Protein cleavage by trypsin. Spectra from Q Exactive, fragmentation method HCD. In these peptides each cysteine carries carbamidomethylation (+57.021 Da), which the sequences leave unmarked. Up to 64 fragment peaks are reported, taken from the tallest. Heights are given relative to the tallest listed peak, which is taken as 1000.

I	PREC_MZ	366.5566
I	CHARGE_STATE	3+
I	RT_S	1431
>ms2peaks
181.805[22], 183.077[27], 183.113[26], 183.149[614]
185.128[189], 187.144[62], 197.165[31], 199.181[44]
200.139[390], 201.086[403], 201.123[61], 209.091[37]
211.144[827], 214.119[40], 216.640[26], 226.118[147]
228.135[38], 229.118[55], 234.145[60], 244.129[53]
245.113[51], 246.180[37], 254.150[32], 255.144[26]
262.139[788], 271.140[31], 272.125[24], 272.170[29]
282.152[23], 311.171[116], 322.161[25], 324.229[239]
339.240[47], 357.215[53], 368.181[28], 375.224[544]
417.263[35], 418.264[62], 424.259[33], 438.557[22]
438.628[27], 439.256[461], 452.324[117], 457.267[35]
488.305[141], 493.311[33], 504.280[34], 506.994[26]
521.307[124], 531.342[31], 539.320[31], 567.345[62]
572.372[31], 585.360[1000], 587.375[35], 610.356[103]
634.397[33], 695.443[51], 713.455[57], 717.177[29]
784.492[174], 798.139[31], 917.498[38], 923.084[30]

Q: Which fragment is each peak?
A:
* 183.077 = AE-18 internal
* 183.149 = PI-28 internal
* 185.128 = b2
* 200.139 = AK internal
* 201.086 = AE internal
* 201.123 = ID-28 internal
* 211.144 = PI internal
* 229.118 = ID internal
* 244.129 = y2-18
* 245.113 = y2-17
* 262.139 = y2
* 272.125 = AEA internal
* 324.229 = PII internal
* 339.240 = KPI internal
* 357.215 = y3-18
* 375.224 = y3
* 439.256 = PIID internal
* 452.324 = KPII internal
* 457.267 = y8^2
* 488.305 = y4
* 567.345 = y5-18
* 585.360 = y5
* 610.356 = b6
* 695.443 = y6-18
* 713.455 = y6
* 784.492 = y7

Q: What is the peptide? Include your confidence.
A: LAEAKPIIDK
ID confidence: secure
Alternatives: none in contention